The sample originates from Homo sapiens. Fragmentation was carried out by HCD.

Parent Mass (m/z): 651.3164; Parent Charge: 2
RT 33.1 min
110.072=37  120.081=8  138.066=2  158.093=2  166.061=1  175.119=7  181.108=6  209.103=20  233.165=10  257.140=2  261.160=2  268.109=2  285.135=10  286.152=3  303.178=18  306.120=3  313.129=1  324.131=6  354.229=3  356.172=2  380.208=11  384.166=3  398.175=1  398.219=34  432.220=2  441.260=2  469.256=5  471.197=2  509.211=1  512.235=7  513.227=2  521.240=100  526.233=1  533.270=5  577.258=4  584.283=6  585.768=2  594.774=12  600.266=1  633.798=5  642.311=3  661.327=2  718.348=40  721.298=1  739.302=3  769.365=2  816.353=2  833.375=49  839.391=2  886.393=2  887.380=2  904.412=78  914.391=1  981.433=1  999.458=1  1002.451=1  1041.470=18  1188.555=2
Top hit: LFHADGQTEQR (0.99)
Mass error: +1.7 ppm; Explained intensity: 92%; Bonds covered: 10 of 10; Taxon: Homo sapiens; Precursor neutral mass: 1300.618 Da; Stretches of unproven order: none
Fragment matches:
mz,ion
175.119,y1
303.178,y2
432.220,y3
533.270,y4
661.327,y5
718.348,y6
833.375,y7
904.412,y8
1041.470,y9
521.240,y9^2
594.774,y10^2
261.160,b2
398.219,b3
469.256,b4
584.283,b5
769.365,b7
999.458,b9
158.093,y1-17
286.152,y2-17
816.353,y7-17
887.380,y8-17
512.235,y9-18^2
585.768,y10-18^2
380.208,b3-18
233.165,a2
441.260,a4
642.311,precursor-18^2
181.108,HA-28 internal
209.103,HA internal
257.140,FH-28 internal
285.135,FH internal
324.131,HAD internal
356.172,FHA internal
471.197,FHAD internal
110.072,immonium H
120.081,immonium F